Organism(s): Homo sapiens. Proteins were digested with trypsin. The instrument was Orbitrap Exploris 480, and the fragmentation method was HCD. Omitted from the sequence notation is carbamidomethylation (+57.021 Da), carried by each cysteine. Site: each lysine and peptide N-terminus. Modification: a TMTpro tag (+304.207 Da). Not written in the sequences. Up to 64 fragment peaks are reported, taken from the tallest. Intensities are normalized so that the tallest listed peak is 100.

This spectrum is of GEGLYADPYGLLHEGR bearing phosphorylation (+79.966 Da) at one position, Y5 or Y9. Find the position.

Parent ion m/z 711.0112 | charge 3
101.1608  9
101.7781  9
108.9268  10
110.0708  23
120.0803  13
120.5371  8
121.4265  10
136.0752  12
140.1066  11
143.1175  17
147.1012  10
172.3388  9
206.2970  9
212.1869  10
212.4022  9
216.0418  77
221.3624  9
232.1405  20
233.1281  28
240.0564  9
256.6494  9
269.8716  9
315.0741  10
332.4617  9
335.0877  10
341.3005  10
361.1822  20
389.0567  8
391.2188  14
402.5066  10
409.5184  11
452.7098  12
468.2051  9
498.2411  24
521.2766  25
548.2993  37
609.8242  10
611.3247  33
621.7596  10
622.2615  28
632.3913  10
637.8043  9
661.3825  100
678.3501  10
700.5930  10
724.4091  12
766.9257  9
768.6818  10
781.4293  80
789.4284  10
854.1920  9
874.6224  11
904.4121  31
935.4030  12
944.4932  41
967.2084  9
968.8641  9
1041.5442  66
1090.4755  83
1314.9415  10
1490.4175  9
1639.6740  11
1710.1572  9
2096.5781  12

Agreement with y8+ at 944.4932, y9+ at 1041.5442 and b7+ at 1090.4755 is found for Y5 but not for Y9. GEGLY(ph)ADPYGLLHEGR, with Y5 as the site.

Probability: 99%
Peak labels:
110.0708 H immonium
136.0752 Y immonium
216.0418 Y(ph) immonium
232.1405 y2+
315.0741 internal-Y(ph)A
361.1822 y3+
391.2188 y7++
498.2411 y4+
521.2766 y9++
548.2993 b3+
611.3247 y5+
661.3825 b4+
678.3501 parent-H3PO4+++
724.4091 y6+
781.4293 y7+
904.4121 b5+
944.4932 y8+
1041.5442 y9+
1090.4755 b7+